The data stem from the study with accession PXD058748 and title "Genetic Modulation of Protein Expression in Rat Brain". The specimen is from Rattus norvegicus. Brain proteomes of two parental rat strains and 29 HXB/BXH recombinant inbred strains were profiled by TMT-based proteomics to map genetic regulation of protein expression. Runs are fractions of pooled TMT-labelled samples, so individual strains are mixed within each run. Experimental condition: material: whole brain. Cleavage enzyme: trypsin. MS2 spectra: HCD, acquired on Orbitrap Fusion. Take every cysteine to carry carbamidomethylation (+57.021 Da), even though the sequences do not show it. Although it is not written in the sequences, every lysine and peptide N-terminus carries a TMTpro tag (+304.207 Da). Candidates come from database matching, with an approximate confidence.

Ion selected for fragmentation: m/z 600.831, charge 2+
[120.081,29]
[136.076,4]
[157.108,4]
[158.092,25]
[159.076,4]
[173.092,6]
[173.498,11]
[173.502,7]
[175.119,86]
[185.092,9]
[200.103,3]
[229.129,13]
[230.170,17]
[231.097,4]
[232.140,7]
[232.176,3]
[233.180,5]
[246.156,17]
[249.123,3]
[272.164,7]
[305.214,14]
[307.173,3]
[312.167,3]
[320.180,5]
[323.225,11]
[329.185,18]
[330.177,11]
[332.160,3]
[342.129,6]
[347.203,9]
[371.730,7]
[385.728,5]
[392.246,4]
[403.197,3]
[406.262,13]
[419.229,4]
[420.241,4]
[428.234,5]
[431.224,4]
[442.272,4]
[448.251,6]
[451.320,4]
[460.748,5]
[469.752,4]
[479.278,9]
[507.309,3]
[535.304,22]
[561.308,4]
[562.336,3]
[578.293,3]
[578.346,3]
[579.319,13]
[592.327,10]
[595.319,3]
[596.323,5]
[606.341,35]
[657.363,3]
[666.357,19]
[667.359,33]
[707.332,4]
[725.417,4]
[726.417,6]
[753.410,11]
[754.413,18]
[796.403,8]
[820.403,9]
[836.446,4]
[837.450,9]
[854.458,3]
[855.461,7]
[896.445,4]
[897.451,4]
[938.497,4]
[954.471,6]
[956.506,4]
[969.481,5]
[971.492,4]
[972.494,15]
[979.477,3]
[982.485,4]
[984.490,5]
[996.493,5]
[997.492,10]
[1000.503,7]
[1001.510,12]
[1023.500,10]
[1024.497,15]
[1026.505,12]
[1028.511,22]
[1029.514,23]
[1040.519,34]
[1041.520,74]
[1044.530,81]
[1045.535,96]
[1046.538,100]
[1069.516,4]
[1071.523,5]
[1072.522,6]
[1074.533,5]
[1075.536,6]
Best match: TEAFTTAR [0.99]
Modified residues: only the fixed ones; Theoretical neutral mass: 1199.6471 Da; Bonds covered: 7 of 7; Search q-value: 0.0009; Species: Rattus norvegicus; Stretches of unproven order: none
Fragment assignments:
immonium F: 120.081
y1-H2O: 157.108
y1-NH3: 158.092
y1: 175.119
y2-NH3: 229.129
y2: 246.156
whole tag: 305.214
y3-NH3: 330.177
y3: 347.203
b1: 406.262
y4-NH3: 431.224
y4: 448.251
a2: 507.309
b2: 535.304
y5-NH3: 578.293
a3: 578.346
y5: 595.319
b3: 606.341
y6: 666.357
a4: 725.417
b4: 753.410
b5-H2O: 836.446
b5: 854.458